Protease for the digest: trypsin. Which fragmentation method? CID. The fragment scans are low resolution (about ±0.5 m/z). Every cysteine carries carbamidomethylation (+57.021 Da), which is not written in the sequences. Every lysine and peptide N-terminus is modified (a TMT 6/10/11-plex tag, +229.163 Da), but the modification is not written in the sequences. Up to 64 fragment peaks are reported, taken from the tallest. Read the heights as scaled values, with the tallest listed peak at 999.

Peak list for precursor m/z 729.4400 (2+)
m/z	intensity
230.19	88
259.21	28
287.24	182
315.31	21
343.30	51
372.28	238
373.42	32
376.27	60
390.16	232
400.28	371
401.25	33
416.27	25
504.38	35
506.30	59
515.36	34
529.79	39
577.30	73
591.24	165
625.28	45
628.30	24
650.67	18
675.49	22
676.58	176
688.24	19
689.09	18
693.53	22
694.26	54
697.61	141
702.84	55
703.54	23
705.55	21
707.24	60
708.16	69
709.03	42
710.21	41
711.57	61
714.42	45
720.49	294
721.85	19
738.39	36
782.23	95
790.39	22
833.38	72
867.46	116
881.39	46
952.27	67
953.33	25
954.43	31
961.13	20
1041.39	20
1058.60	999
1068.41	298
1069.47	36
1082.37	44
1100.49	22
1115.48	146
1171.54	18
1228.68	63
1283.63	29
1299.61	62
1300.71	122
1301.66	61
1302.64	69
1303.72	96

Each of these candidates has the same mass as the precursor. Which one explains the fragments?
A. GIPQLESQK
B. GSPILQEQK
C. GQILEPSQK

A
For the b and y ions, the match counts are 16 for A, 7 for B and 9 for C.

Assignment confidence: 0.99
Assigned peaks: 259.21 [a1]; 287.24 [b1]; 372.28 [a2]; 376.27 [y1]; 400.28 [b2]; 401.25 [b2 iso1]; 504.38 [y2]; 529.79 [y7(2+)]; 591.24 [y3]; 625.28 [b4]; 738.39 [b5]; 833.38 [y5]; 867.46 [b6]; 954.43 [b7]; 1058.60 [y7]